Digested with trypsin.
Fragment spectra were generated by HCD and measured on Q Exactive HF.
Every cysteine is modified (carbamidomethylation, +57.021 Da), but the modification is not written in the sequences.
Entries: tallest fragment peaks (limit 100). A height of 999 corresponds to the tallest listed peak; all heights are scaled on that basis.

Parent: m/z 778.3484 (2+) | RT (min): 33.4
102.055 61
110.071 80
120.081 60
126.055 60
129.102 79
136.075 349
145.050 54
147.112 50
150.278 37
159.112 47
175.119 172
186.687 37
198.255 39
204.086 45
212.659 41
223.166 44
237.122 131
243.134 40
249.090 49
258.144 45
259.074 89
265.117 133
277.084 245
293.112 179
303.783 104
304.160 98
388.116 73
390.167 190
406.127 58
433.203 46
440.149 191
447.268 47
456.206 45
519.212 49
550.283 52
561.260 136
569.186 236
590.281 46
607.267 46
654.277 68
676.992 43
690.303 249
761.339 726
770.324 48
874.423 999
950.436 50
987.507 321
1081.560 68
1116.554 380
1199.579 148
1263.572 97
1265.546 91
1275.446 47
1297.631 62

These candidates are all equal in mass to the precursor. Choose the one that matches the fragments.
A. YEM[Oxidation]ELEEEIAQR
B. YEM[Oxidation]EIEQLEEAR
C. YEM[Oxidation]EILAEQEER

Answer: C
Tally of matched b and y ions: 8 for A, 8 for B and 12 for C.

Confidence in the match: very strong, 99%
Matched peaks:
874.423	y7+
761.339	y6+
1116.554	y9+
136.075	imm. Y
987.507	y8+
690.303	y5+
277.084	int. EM[Oxidation]
569.186	b4+
440.149	b3+
390.167	int. M[Oxidation]EI
293.112	b2+
175.119	y1+
1199.579	y10-CH4SO+
561.260	y4+
265.117	a2+
304.160	y2+
259.074	int. EM[Oxidation]-H2O
388.116	int. EM[Oxidation]E-H2O
102.055	imm. E
406.127	int. EM[Oxidation]E
519.212	int. EM[Oxidation]EI
249.090	int. EM[Oxidation]-CO
433.203	y3+
243.134	int. EI